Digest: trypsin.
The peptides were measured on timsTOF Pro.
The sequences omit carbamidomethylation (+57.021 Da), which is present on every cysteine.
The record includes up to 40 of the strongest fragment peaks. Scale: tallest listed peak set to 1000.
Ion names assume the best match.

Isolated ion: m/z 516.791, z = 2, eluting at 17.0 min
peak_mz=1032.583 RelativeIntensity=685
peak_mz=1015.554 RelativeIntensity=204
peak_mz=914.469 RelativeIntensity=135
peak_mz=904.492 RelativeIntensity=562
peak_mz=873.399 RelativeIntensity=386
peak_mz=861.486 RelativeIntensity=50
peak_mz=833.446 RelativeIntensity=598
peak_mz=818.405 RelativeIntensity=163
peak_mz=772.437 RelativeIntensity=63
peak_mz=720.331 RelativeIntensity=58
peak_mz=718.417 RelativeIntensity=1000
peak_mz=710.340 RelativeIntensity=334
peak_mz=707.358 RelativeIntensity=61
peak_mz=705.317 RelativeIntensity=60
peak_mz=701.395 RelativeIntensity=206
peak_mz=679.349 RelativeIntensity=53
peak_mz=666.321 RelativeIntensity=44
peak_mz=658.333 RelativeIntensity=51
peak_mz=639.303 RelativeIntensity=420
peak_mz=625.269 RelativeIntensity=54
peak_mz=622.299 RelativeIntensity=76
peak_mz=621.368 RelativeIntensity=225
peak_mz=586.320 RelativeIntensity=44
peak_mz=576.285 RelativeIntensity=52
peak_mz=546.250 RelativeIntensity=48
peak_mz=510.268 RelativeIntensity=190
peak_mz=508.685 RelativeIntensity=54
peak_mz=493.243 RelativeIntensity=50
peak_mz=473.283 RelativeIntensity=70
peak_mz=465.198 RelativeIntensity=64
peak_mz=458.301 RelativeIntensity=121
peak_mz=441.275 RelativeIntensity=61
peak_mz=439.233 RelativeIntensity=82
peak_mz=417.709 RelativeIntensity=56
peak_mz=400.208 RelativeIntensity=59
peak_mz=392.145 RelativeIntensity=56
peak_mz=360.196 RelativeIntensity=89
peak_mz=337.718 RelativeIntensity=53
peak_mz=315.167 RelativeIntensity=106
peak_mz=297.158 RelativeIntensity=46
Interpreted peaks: 458.301 [y4], 621.368 [y5 +Y], 718.417 [y6 +P], 833.446 [y7 +D], 904.492 [y8 +A], 315.167 [b3 +KAD], 441.275 [y4-17], 701.395 [y6-17], 297.158 [b3-18], 1032.583 [p]
Peptide call: KADPYVIAR [very strong]
PTMs: none
Molecular formula: C47H77N13O13
Share of listed intensity explained: 53%
Cleavages seen: 5 of 8
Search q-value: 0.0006
Neutral mass: 1031.567 Da
Order taken from the database: V6-R9